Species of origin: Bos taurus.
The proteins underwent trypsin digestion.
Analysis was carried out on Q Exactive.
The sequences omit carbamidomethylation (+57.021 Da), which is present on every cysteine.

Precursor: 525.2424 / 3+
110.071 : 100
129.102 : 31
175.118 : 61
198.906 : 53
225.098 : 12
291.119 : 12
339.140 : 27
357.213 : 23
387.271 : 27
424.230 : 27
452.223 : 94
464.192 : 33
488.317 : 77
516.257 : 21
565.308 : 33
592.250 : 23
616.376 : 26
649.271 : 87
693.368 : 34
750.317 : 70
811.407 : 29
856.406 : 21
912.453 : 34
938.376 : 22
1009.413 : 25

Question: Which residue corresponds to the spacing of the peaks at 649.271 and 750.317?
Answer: The peaks are 101.046 apart, matching threonine (T) with residue mass 101.048.

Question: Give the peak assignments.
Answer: 175.118 is y1 | 464.192 is y3 | 592.250 is y4 | 649.271 is y5 | 750.317 is y6 | 938.376 is y8 | 1009.413 is y9 | 225.098 is b2 | 339.140 is b3 | 452.223 is b4 | 565.308 is b5 | 693.368 is b7 | 424.230 is a4 | 110.071 is imm. H

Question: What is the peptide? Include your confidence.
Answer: HSNLIAGMTGQCER
ID confidence: high, 99%

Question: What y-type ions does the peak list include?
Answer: y1, y3, y4, y5, y6, y8 and y9.

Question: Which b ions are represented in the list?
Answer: b2, b3, b4, b5 and b7.

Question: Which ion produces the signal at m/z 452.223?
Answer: Peak at m/z 452.223, assigned b4: the first 4 residues (HSNL), charge 1+.

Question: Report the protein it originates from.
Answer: long-chain-fatty-acid--CoA ligase (ACSL4, F1MBW3), residues 294 to 307.